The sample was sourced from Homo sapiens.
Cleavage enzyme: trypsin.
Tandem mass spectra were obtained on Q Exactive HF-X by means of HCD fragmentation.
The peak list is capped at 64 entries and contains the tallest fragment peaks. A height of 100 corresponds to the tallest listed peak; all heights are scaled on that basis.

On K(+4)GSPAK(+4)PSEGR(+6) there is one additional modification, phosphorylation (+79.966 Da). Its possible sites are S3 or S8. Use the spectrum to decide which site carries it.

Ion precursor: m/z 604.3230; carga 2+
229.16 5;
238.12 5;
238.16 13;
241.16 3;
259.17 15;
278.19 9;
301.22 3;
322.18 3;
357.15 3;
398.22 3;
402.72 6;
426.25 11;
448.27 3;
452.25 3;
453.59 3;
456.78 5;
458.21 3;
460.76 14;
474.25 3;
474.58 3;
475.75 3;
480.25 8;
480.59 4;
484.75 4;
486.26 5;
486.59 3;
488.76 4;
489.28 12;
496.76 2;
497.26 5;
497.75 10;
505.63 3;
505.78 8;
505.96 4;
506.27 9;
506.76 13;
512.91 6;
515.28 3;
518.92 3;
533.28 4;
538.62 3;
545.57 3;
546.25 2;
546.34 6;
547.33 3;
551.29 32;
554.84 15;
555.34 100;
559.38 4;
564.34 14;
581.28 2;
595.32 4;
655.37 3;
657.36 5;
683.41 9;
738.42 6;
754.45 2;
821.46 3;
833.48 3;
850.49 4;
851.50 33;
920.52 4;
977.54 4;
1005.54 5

Assigned site S3: K(+4)GS(ph)PAK(+4)PSEGR(+6). ion(s): y8++ at 426.25, y5+ at 551.29 and y8+ at 851.50 | fits: S3 | does not fit: S8.

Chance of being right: 0.99
Peak annotations: 238.16 y2+; 259.17 b3-H3PO4+; 301.22 internal PAK(+4); 357.15 b3+; 426.25 y8++; 460.76 y9-H3PO4++; 489.28 y10-H3PO4++; 533.28 y5-H2O+; 551.29 y5+; 555.34 p-H3PO4++; 559.38 b6-H3PO4+; 595.32 p-H2O++; 657.36 b6+; 683.41 y6+; 754.45 y7+; 833.48 y8-H2O+; 851.50 y8+; 920.52 y9-H3PO4+; 977.54 y10-H3PO4+